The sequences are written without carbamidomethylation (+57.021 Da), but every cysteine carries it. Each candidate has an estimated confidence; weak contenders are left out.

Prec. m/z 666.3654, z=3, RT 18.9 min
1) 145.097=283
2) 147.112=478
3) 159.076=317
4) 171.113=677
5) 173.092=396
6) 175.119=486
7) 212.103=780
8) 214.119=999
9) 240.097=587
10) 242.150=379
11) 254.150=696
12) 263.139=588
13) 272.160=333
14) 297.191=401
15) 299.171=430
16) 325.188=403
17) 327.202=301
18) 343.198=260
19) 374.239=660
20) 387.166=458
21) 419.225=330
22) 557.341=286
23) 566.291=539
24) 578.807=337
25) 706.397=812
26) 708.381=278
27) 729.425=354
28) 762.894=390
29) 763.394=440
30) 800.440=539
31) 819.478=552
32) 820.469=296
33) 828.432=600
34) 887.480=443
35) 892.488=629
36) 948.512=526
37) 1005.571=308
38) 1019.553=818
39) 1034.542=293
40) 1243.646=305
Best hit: LGTALQGLSHAEIGFQGGLK
How sure: 99%
Mods: none | Calculated monoisotopic mass: 1996.0742 Da | Error: +0.1 ppm | Bonds covered: 12 of 19 | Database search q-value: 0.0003 | Residues whose order the peaks leave open: L1-G2, L5-L8, F15-Q16, G17-L19
Fragment assignments: y1 at 147.112; y4 at 374.239; y6(2+) at 325.188; y7 at 706.397; y8 at 819.478; y9 at 948.512; y10 at 1019.553; y11(2+) at 578.807; y12 at 1243.646; b2 at 171.113; b3 at 272.160; b4 at 343.198; y15-NH3(2+) at 762.894; b3-H2O at 254.150; int(LQG) at 299.171; y15-NH3(2+)+i at 763.394

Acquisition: Digested with trypsin. Recorded with HCD fragmentation (instrument: Q Exactive).